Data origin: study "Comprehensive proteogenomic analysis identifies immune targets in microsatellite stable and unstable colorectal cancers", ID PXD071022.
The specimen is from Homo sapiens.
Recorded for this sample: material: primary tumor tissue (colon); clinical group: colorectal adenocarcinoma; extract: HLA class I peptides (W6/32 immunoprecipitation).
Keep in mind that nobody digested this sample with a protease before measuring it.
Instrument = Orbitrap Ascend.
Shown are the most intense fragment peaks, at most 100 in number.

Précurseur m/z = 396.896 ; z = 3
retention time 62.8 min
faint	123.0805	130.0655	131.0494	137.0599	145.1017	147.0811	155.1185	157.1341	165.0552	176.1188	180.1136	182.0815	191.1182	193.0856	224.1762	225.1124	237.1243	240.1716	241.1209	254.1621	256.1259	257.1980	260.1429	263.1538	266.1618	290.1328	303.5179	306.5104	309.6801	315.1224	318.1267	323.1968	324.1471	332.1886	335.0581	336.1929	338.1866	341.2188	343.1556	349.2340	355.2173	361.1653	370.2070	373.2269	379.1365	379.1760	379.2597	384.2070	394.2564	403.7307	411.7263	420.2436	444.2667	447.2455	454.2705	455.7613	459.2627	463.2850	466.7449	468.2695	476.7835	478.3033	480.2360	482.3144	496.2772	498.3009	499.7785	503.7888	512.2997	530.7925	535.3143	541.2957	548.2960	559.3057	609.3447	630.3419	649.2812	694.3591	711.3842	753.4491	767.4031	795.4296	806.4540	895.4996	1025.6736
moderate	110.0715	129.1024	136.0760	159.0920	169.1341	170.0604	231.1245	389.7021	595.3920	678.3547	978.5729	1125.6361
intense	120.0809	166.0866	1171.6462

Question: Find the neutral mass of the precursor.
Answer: Multiplying (m/z − 1.00728) by 3 gives a neutral mass of 1187.666 Da.

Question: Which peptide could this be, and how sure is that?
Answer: KKHWMKLAF 99%

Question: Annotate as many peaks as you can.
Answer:
166.0866,y1
237.1243,y2
478.3033,y4
609.3447,y5
795.4296,y6
466.7449,y7²⁺
530.7925,y8²⁺
257.1980,b2
129.1024,b2²⁺
394.2564,b3
711.3842,b5
420.2436,b6²⁺
476.7835,b7²⁺
512.2997,b8²⁺
389.7021,y6-NH3²⁺
240.1716,b2-NH3
411.7263,b6-NH3²⁺
468.2695,b7-NH3²⁺
503.7888,b8-NH3²⁺
373.2269,MKL internal
444.2667,MKLA internal
559.3057,WMKL internal
110.0715,immonium H
120.0809,immonium F
159.0920,immonium W